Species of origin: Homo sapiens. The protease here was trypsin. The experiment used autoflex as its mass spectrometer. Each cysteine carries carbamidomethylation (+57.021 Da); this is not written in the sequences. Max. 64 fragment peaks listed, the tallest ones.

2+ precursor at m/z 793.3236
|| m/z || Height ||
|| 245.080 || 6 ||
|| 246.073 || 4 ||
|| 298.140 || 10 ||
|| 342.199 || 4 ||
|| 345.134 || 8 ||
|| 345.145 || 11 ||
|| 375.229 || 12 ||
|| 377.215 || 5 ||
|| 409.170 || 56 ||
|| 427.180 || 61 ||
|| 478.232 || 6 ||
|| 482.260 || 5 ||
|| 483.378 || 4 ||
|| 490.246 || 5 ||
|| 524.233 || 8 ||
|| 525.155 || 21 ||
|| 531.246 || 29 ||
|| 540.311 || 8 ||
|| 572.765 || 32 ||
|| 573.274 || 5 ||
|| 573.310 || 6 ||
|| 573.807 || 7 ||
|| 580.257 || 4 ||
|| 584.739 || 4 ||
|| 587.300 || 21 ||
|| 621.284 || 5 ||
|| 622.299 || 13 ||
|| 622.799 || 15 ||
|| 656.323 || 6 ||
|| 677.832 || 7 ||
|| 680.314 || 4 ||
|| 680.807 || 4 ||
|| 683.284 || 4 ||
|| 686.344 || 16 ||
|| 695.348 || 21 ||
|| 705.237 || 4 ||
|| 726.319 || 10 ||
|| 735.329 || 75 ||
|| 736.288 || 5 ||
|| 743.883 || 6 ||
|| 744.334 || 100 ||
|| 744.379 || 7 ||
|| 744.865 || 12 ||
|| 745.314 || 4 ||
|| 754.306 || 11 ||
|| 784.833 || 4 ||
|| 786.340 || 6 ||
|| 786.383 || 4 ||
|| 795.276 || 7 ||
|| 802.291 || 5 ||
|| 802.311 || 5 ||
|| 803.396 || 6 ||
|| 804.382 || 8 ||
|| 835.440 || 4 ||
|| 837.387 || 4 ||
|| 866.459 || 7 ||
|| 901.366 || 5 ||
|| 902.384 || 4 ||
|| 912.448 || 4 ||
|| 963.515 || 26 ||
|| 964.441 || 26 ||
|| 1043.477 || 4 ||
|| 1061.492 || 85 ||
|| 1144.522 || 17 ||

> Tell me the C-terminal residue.
Lysine, i.e. K.

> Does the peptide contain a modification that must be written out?
Yes, modified as follows: phosphorylation on T4 and phosphorylation on S8.

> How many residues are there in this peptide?
13 residues in total.

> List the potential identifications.
EDVT(ph)PPLS(ph)PDDLK
Conf.: firm, 99%

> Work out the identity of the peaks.
| m/z | ion |
|---|---|
| 375.229 | y3 |
| 490.246 | y4 |
| 587.300 | y5 |
| 754.306 | y6 |
| 964.441 | y8 |
| 1061.492 | y9 |
| 531.246 | y9^2 |
| 245.080 | b2 |
| 525.155 | b4 |
| 656.323 | y6-H3PO4 |
| 736.288 | y6-H2O |
| 866.459 | y8-H3PO4 |
| 963.515 | y9-H3PO4 |
| 1043.477 | y9-H2O |
| 482.260 | y9-H3PO4^2 |
| 1144.522 | y10-H3PO4 |
| 572.765 | y10-H3PO4^2 |
| 622.299 | y11-H3PO4^2 |
| 427.180 | b4-H3PO4 |
| 524.233 | b5-H3PO4 |
| 621.284 | b6-H3PO4 |
| 901.366 | b8-H3PO4 |
| 744.334 | p-H3PO4^2 |
| 622.799 | y11-H3PO4^2+i |

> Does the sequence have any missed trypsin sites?
No missed sites.

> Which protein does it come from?
Microtubule cross-linking factor 1 (MTCL1, Q9Y4B5), residues 1414 to 1426.

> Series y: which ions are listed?
y3, y4, y5, y6, y8 and y9.